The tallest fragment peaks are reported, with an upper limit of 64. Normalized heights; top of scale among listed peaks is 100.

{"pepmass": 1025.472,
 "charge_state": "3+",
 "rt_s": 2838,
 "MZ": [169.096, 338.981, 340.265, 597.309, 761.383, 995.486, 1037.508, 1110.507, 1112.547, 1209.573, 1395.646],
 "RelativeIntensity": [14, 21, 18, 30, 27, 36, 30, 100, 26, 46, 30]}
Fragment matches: 597.309 -> b5, 761.383 -> y7, 995.486 -> y9, 1037.508 -> b9, 1110.507 -> y10, 1209.573 -> y11, 1395.646 -> y12
Best match: FAHQIPDIDPDETAEWVDSFDSLVDGR
Assignment confidence: 0.90
PTMs: none
Backbone bonds with an ion: 7 of 26
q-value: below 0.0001
Neutral mass: 3073.394 Da
Cleavage: one end was not made by the enzyme
Residues the ladder does not order: F1-I5, P6-D9, P10-E15, S19-F20, D21-R27

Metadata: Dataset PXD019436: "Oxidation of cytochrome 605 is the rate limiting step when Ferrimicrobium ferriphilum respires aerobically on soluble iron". Sample from Ferrimicrobium acidiphilum DSM 19497. Sample details: strain: DSM 19497; material: cells. Digest: trypsin. Mass spectrometer Orbitrap Fusion, fragmentation HCD.